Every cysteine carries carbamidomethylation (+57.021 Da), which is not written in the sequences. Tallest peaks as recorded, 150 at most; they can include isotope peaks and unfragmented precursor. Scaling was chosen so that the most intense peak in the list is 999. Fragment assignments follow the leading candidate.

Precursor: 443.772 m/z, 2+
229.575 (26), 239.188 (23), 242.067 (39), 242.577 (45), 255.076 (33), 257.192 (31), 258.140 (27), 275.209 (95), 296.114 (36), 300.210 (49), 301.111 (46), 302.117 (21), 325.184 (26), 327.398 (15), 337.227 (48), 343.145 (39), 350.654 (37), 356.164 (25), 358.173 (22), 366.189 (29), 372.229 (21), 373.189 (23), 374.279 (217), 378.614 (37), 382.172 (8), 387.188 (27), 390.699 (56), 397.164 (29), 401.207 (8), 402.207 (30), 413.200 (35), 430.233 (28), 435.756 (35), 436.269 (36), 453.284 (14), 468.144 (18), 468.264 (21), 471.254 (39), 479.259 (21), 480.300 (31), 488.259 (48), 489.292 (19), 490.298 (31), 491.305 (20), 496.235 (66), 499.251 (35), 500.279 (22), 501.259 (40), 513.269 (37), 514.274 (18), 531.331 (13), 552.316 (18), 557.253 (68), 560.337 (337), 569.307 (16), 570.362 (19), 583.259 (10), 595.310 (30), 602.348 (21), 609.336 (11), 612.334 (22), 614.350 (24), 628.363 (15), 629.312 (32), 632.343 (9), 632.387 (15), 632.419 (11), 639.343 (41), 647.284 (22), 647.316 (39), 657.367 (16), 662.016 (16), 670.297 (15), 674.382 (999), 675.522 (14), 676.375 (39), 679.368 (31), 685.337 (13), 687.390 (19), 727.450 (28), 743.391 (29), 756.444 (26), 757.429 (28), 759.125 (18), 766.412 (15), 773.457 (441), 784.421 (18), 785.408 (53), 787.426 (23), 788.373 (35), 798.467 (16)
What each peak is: {"275.209": "y2", "374.279": "y3", "560.337": "y5", "674.382": "y6", "773.457": "y7", "513.269": "b5", "612.334": "b6", "657.367": "y6-NH3", "496.235": "b5-NH3", "595.310": "b6-NH3", "514.274": "b5 isotope"}
Putative IDs:
* LVNADVKK: 0.95
Formula: C39H71N11O12
Calculated mass: 885.5284 Da
Share of listed intensity explained: 51%
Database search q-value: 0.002
Protein match: OmpW family outer membrane cation channel (ompW, A0A0H3C811)
Species: Caulobacter vibrioides
Peptide ends: one end was not made by the enzyme

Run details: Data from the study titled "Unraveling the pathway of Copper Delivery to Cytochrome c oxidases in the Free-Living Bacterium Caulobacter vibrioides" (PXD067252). The sample material stems from Caulobacter vibrioides NA1000. Conditions of this sample: strain: NA1000; material: whole cells. Cleaved with trypsin. Data were collected on timsTOF Pro.